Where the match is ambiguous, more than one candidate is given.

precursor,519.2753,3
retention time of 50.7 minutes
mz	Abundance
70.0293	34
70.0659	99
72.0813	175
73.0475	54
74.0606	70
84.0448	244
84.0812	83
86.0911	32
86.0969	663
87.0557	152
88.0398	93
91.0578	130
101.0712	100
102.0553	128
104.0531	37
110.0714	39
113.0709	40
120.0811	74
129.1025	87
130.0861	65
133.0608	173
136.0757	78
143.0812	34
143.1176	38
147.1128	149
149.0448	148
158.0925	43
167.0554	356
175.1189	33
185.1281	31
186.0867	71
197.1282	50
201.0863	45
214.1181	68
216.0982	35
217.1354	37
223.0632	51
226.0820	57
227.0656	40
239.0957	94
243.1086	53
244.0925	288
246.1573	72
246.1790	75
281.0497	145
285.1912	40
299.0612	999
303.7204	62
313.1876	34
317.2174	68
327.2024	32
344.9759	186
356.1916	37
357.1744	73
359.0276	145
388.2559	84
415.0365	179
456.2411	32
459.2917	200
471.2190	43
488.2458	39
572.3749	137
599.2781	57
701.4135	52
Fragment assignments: 72.0813 = imm(V) | 74.0606 = y1^2+ | 84.0448 = imm(E-H2O) | 84.0812 = imm(K-NH3) | 86.0969 = imm(L/I) | 87.0557 = imm(N) | 88.0398 = a1 | 101.0712 = imm(Q) | 102.0553 = imm(E) | 129.1025 = y1-H2O | 130.0861 = y1-NH3 | 147.1128 = y1 | 214.1181 = AAA internal | 216.0982 = a2 | 226.0820 = b2-H2O | 227.0656 = b2-NH3 | 244.0925 = b2 | 246.1790 = y2 | 313.1876 = AAAV internal | 317.2174 = y3 | 327.2024 = IAAA internal | 356.1916 = QIN internal | 357.1744 = b3 | 388.2559 = y4 | 459.2917 = y5 | 471.2190 = b4 | 572.3749 = y6 | 599.2781 = b5 | 701.4135 = y7
Candidate: DQINQANAEIAAAVK
Estimated confidence: 99%
Alternatives: none
Calculated mass: 1554.8002 Da
Precursor mass error: +2.5 ppm
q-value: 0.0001
Stretches of unproven order: D1-Q2, A6-A8

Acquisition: Taxonomy: Fructobacillus tropaeoli. Sample conditions: strain: CRL 2034; material: cell-free extract; medium: MRSf; time: 24 h growth; extract: size-exclusion chromatography selenium peak fraction, trypsin digest. Digestion protease: trypsin. Which instrument and fragmentation? Q Exactive HF and HCD.